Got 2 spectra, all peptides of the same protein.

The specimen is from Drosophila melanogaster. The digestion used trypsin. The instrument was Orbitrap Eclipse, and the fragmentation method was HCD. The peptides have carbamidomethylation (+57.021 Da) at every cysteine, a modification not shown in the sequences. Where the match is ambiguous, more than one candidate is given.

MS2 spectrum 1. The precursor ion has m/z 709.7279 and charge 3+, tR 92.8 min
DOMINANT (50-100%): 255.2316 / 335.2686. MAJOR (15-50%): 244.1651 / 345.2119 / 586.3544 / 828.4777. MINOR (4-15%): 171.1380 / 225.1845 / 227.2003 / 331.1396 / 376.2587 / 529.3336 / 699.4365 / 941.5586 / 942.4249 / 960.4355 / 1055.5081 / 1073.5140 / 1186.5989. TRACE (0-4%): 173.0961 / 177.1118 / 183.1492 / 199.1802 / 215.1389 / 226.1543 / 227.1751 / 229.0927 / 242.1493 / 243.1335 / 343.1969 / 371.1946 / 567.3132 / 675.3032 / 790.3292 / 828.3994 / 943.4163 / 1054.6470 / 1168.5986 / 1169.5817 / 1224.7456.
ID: GNGFADLDIGLLIELGAITPK (0.99)
Peak assignments:
  244.1651 y(2)
  345.2119 y(3)
  529.3336 y(5)
  586.3544 y(6)
  699.4365 y(7)
  828.4777 y(8)
  941.5586 y(9)
  1054.6470 y(10)
  1224.7456 y(12)
  229.0927 b(3)
  675.3032 b(7)
  790.3292 b(8)
  960.4355 b(10)
  1073.5140 b(11)
  1186.5989 b(12)
  226.1543 y(2)-18
  942.4249 b(10)-18
  943.4163 b(10)-17
  1055.5081 b(11)-18
  1168.5986 b(12)-18
  1169.5817 b(12)-17
  199.1802 internal LL-28
  215.1389 internal IT
  227.1751 internal LL
  242.1493 internal LGA
  243.1335 internal IE
  343.1969 internal GAIT

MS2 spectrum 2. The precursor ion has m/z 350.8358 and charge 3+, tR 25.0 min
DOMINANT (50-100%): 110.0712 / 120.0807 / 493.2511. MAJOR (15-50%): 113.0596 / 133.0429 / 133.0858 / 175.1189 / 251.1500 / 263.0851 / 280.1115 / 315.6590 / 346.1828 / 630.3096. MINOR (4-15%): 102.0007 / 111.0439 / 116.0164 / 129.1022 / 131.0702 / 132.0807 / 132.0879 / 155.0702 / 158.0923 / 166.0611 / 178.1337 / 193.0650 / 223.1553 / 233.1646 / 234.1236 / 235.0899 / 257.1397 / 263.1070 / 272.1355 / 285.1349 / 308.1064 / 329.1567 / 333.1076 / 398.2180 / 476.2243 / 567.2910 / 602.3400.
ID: CFLHFGNR (0.99)
Peak assignments:
  175.1189 y(1)
  346.1828 y(3)
  493.2511 y(4)
  630.3096 y(5)
  315.6590 y(5)(2+)
  308.1064 b(2)
  158.0923 y(1)-17
  272.1355 y(2)-17
  329.1567 y(3)-17
  476.2243 y(4)-17
  133.0429 a(1)
  280.1115 a(2)
  223.1553 internal LH-28
  251.1500 internal LH
  257.1397 internal HF-28
  285.1349 internal HF
  398.2180 internal FLH
  110.0712 immonium H
  120.0807 immonium F

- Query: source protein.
  LD30155p (lost, Q9VN21).

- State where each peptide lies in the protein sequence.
  GNGFADLDIGLLIELGAITPK (178-198), CFLHFGNR (422-429).

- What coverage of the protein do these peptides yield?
  5% of the protein: 29 of 545 residues.